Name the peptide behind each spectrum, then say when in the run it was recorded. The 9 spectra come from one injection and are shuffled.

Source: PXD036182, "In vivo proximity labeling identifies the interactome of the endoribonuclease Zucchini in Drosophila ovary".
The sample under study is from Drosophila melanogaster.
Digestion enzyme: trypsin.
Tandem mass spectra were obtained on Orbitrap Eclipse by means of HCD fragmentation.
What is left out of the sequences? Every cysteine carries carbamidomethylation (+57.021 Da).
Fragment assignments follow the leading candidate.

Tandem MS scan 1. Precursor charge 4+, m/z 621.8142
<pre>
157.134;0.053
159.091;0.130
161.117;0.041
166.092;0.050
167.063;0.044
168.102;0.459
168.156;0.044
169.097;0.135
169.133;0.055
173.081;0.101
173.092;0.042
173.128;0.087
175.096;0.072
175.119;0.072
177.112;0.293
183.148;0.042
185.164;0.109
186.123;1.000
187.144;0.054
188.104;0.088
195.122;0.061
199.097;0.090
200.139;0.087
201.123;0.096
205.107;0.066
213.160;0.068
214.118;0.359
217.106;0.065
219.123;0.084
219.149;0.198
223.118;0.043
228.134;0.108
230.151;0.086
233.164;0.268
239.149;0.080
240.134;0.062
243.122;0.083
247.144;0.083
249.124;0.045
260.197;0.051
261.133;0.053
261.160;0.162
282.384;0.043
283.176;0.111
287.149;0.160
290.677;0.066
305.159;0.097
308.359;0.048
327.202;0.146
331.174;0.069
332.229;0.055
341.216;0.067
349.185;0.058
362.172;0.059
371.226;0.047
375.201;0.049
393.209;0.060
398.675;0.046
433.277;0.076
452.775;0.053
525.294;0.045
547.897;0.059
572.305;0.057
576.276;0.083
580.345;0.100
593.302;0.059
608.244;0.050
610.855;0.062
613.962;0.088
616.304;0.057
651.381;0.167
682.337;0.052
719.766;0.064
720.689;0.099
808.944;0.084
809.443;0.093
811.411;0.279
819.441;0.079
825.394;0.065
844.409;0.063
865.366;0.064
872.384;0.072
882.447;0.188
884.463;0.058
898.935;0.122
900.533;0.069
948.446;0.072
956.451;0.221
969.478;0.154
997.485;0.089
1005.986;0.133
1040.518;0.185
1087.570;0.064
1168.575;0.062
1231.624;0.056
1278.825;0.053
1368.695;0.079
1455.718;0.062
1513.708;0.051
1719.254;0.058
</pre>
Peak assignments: y3 332.229; y4 433.277; y5 580.345; y5^2 290.677; y6 651.381; y7 811.411; y8 882.447; y9 969.478; y10 1040.518; y11 1168.575; y13 1368.695; y14 1455.718; y17^2 898.935; y18^2 956.451; y19^2 1005.986; y22^4 593.302; b2 214.118; b3 327.202; y11-NH3^2 576.276; a2 186.123; internal FVD 362.172
Candidate sequences:
  NVIFVDFGHSSLQASACAFTKGK [0.99]
Recorded at 45.8 min

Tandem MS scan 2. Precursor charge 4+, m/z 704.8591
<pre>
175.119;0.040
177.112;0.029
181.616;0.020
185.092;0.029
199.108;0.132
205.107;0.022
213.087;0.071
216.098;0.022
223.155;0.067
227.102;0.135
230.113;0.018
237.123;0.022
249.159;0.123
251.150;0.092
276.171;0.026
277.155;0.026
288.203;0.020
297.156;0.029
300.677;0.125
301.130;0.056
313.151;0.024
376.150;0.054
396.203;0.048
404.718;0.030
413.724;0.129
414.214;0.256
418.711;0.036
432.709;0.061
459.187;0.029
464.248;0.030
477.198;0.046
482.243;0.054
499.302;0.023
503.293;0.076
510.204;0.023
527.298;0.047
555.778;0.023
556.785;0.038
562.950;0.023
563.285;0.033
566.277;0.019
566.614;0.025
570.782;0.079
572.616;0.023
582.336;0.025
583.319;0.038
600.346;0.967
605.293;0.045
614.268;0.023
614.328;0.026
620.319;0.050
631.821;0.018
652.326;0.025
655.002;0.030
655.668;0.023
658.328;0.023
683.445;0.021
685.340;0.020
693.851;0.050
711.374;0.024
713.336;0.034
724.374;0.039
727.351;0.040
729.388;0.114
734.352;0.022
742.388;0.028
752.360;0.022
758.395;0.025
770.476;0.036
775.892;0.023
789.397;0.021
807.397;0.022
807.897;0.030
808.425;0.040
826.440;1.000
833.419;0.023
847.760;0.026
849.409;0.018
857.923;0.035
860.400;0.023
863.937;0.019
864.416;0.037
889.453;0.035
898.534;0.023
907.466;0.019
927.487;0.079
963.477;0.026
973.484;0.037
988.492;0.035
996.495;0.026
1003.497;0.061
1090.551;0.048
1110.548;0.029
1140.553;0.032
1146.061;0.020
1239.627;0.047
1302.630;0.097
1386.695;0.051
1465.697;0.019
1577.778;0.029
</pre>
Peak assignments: y1 175.119; y2 288.203; y4 503.293; y5 600.346; y5^2 300.677; y6 729.388; y7 826.440; y7^2 413.724; y8 927.487; y8^2 464.248; y9 1090.551; y11 1302.630; y13^2 789.397; y15^2 907.466; b2 277.155; b3 414.214; b4 527.298; b5 614.328; b6 742.388; b7 889.453; b8 1003.497; b9 1140.553; b9^2 570.782; b10 1239.627; b10^2 620.319; b11 1386.695; b11^2 693.851; b14^2 863.937; y5-H2O 582.336; y5-NH3 583.319; y6-H2O 711.374; y7-H2O 808.425; y7-H2O^2 404.718; b3-H2O 396.203; b6-H2O 724.374; b11-NH3^2 685.340; a2 249.159; a4 499.302; internal PS 185.092; internal TP 199.108; internal PD 213.087; internal SQ 216.098; internal HL-CO 223.155; internal PE 227.102; internal HL 251.150; internal FK 276.171; internal YH 301.130; internal PSQ 313.151; internal PDY 376.150; internal PDYT 477.198; internal PEPSQI 652.326
Candidate sequences:
  LYHLSQFNHVFKPDYTPEPSQIR [0.99]
Recorded at 32.2 min

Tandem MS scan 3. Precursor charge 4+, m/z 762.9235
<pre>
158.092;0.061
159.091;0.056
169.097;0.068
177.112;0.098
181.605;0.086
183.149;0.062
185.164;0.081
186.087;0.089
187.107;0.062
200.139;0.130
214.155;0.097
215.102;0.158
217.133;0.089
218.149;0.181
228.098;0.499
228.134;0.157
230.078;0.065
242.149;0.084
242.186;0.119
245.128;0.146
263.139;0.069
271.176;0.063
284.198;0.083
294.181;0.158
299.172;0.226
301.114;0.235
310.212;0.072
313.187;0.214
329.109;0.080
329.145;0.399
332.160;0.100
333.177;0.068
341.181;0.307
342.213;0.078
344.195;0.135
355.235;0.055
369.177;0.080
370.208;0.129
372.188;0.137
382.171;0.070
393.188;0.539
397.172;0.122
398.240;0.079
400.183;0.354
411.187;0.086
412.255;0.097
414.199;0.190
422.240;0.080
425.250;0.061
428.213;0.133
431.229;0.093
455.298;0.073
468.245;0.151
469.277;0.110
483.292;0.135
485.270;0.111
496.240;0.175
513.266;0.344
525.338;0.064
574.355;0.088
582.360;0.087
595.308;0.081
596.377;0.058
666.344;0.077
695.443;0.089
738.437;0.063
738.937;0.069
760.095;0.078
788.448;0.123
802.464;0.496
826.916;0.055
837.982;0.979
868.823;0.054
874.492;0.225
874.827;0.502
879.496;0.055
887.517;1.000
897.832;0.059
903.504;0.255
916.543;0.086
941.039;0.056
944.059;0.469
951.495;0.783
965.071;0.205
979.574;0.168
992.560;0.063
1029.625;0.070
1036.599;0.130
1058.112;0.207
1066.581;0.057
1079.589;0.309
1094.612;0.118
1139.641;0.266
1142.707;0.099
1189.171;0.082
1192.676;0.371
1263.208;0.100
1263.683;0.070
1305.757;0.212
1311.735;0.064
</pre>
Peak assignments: y2 218.149; y3 333.177; y5 574.355; y7 788.448; y8 916.543; y9 1029.625; y10 1142.707; y17^2 965.071; y18^2 1058.112; y19^2 1139.641; y19^3 760.095; y20^2 1189.171; y22^3 874.492; y23^3 903.504; b2 228.098; b3 341.181; b4 428.213; y2-H2O 200.139; b4-NH3 411.187; a3 313.187; internal SPF 332.160; internal PFV 344.195; internal SPFV 431.229; Imm-W 159.091; y22^3 iso1 874.827
Candidate sequences:
  [+42.0106]-ANLSPFVYWSQTKQTLLLKVDLKDAK [0.99]
Recorded at 67.5 min

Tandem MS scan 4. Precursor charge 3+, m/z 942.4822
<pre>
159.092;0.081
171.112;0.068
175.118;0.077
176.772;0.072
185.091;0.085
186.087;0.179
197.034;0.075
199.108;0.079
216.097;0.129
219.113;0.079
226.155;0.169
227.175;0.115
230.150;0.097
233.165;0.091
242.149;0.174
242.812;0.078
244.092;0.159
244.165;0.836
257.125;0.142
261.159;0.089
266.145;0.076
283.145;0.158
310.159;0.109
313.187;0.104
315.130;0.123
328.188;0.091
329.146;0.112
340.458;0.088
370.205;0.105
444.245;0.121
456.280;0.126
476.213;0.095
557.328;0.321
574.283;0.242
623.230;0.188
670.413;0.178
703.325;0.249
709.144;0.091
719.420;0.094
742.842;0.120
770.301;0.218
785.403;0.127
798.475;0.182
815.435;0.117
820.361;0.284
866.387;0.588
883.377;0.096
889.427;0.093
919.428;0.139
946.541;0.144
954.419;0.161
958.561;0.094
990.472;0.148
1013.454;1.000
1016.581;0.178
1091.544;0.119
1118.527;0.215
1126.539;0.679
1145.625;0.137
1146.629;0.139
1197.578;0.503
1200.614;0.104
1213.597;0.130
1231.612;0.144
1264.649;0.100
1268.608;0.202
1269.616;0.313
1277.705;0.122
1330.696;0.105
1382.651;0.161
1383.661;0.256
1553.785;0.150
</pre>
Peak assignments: y2 244.165; y5 574.283; y6 703.325; y7 866.387; y8 1013.454; y9 1126.539; y10 1197.578; y11 1268.608; y12 1382.651; b2 230.150; b4 444.245; b5 557.328; b6 670.413; b7 798.475; b9 1016.581; b10 1145.625; b12 1330.696; y2-H2O 226.155; internal GL 171.112; internal QG 186.087; internal NT 216.097; internal FA 219.113; internal IL 227.175; internal LF-CO 233.165; internal LQ 242.149; internal EN 244.092; internal NAA 257.125; internal LF 261.159; internal EQG 315.130; internal DVI 328.188; internal AEQ 329.146; internal KDVI 456.280; internal QFAE 476.213; b10 iso1 1146.629; y11 iso1 1269.616; y12 iso1 1383.661
Candidate sequences:
  TKDVILQFAEQGLNAALFYENTDPK [0.99]
Recorded at 73.8 min

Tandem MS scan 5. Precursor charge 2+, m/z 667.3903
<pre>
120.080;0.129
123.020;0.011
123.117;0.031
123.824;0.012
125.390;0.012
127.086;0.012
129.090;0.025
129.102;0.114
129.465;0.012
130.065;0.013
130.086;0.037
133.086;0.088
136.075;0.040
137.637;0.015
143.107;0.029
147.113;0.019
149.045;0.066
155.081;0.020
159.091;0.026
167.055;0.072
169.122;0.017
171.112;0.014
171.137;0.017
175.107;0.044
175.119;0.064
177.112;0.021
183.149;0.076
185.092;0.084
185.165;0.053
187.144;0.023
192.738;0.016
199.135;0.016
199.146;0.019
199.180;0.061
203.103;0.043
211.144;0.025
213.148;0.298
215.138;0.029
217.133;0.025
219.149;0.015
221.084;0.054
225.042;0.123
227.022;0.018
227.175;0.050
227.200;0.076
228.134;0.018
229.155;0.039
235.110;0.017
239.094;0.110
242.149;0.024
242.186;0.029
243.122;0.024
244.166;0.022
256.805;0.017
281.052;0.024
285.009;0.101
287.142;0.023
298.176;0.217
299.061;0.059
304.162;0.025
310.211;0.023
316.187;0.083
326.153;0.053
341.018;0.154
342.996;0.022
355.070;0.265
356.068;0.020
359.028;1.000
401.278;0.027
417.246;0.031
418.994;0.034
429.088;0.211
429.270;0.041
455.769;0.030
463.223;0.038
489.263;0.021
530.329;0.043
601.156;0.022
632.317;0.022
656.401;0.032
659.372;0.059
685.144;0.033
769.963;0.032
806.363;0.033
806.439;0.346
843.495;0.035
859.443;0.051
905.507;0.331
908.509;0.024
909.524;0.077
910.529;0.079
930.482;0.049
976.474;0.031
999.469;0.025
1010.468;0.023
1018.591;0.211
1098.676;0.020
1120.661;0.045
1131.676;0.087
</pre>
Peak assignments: y1 175.119; y2 304.162; y3 417.246; y4 530.329; y5 659.372; y6 806.439; y7 905.507; y8 1018.591; y9 1131.676; b2 203.103; b3 316.187; b4 429.270; b2-H2O 185.092; b3-H2O 298.176; a2 175.107; a4 401.278; Imm-F 120.080
Candidate sequences:
  TTLLVFEILER [0.99]
Recorded at 78.9 min

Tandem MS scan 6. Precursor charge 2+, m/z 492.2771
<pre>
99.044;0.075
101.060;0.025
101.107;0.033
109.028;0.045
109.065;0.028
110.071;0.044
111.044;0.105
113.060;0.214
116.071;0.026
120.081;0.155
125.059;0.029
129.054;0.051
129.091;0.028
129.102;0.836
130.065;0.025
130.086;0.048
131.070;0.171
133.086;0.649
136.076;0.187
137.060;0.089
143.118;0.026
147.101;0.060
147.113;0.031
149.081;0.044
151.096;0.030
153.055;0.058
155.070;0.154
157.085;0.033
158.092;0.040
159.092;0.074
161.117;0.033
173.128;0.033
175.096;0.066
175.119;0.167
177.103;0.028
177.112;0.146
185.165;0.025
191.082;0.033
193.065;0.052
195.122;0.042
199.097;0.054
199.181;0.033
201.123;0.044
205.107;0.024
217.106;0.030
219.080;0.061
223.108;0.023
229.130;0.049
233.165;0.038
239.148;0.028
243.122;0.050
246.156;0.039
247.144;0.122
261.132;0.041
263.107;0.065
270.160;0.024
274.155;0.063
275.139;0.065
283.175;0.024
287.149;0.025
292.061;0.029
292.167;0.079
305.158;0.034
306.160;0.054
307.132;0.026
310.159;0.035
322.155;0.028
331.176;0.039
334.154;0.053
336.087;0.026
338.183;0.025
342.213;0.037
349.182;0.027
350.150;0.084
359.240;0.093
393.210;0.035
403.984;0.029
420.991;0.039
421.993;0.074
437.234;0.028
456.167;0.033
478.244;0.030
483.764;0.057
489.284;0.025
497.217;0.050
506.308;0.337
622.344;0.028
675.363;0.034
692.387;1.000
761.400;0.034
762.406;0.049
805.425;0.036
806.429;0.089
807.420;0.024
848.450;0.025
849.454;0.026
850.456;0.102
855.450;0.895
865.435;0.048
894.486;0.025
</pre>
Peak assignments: y1 175.119; y2 246.156; y3 359.240; y4 506.308; y5 692.387; y6 855.450; b2 292.167; b3 478.244; y1-NH3 158.092; y2-NH3 229.130; y3-NH3 342.213; y4-NH3 489.284; y5-NH3 675.363; y5-NH3^2 338.183; b2-H2O 274.155; b2-NH3 275.139; a1 101.107; prec-NH3^2 483.764; internal YWF 497.217; Imm-F 120.081; Imm-Y 136.076; Imm-W 159.092
Candidate sequences:
  KYWFIAR [0.99]
Recorded at 30.1 min

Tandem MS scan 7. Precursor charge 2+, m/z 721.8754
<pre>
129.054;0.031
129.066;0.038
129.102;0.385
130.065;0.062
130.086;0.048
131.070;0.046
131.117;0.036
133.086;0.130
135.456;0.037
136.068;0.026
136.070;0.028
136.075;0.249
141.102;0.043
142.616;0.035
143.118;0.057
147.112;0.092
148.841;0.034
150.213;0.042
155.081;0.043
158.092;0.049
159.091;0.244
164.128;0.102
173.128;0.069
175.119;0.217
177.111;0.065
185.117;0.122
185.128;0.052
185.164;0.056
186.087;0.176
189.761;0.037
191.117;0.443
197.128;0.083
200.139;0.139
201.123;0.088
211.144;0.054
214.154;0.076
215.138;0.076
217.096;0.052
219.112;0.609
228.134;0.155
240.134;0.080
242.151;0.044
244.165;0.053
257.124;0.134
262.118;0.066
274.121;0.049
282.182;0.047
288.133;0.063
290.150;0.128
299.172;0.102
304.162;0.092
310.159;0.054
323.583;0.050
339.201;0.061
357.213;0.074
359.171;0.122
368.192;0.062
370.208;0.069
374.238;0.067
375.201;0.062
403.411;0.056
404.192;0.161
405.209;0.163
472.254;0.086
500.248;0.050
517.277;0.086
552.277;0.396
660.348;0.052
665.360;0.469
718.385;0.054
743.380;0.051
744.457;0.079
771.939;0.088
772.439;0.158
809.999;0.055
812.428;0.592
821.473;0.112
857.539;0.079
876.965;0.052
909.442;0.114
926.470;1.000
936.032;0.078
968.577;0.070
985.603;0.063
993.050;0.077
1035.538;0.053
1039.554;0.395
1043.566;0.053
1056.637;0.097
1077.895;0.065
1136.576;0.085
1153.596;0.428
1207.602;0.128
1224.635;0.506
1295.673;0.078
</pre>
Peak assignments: y1 175.119; y2 304.162; y3 405.209; y4 552.277; y5 665.360; y6 812.428; y7 926.470; y8 1039.554; y9 1153.596; y10 1224.635; y11 1295.673; b2 219.112; b3 290.150; b4 404.192; b5 517.277; y1-NH3 158.092; y7-NH3 909.442; y9-NH3 1136.576; y10-NH3 1207.602; b5-NH3 500.248; a2 191.117; internal AN 186.087; internal NL-CO 200.139; internal NL 228.134; internal AAN 257.124; internal NF 262.118; internal ANL 299.172; internal AANL 370.208; internal LNF 375.201
Candidate sequences:
  FAANLNFLFTER [0.99]
Likely also present: VTWAQLSVALNIK [z=2] - y1 147.112; b2 201.123; y3 374.238; y7 744.457; y8 857.539; y9 985.603; y10 1056.637
Recorded at 60.9 min

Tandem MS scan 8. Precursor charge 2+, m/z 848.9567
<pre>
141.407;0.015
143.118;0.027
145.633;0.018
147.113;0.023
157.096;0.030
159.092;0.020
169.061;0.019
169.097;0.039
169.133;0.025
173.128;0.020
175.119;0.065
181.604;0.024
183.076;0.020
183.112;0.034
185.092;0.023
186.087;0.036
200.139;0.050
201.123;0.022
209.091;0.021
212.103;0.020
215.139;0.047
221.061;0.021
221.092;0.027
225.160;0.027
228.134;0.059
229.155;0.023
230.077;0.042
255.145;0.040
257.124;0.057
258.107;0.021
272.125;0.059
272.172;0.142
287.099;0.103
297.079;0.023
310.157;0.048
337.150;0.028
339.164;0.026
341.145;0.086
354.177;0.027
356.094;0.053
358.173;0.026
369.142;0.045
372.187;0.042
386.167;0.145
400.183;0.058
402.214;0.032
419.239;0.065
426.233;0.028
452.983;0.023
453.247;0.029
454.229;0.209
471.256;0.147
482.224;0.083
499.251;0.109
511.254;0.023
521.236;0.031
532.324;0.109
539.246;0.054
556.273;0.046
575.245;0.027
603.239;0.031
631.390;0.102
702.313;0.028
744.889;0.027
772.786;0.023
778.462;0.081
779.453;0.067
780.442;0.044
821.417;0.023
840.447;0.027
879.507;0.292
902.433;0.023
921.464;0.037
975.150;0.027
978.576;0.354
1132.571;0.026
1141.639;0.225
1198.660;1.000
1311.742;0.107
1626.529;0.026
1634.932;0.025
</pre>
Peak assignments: y1 175.119; y2 272.172; y3 419.239; y4 532.324; y5 631.390; y6 778.462; y7 879.507; y8 978.576; y9 1141.639; y10 1198.660; y11 1311.742; b2 157.096; b3 272.125; b4 386.167; b5 499.251; b6 556.273; y2-NH3 255.145; y3-NH3 402.214; b4-NH3 369.142; b5-NH3 482.224; b6-NH3 539.246; b7-NH3 702.313; a4 358.173; a5 471.256; prec-NH3^2 840.447; internal VT-CO 173.128; internal VT-H2O 183.112; internal NI-CO 200.139; internal VT 201.123; internal GY 221.092; internal NI 228.134; internal DN 230.077; internal GDN 287.099; internal GDNI 400.183; internal YVTF 511.254
Candidate sequences:
  VGDNIGYVTFVLFPR [0.99]
Recorded at 71.2 min

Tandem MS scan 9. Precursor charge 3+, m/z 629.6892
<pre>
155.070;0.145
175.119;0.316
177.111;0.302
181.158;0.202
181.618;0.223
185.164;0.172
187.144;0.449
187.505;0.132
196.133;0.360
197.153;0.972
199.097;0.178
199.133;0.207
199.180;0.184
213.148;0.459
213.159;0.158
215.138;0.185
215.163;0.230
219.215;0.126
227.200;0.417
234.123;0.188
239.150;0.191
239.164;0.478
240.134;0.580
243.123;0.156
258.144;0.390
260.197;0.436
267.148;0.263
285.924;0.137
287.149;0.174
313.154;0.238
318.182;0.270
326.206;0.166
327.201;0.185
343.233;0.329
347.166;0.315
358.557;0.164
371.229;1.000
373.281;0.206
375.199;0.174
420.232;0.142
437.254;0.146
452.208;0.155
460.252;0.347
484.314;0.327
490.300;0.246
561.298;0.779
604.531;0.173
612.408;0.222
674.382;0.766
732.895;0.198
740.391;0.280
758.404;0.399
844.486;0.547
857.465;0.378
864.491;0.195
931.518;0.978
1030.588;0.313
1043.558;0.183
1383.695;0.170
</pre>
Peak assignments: y1 175.119; y3 347.166; y4 460.252; y5 561.298; y6 674.382; y8 844.486; y9 931.518; y10 1030.588; b8 758.404; b9 857.465; b3-H2O 239.150; b3-NH3 240.134; b8-H2O 740.391; b9-H2O^2 420.232; internal SGL 258.144; internal SGLL 371.229
Candidate sequences:
  AGKDLVSSVVSGLLTIGDR [0.99]
Recorded at 76.5 min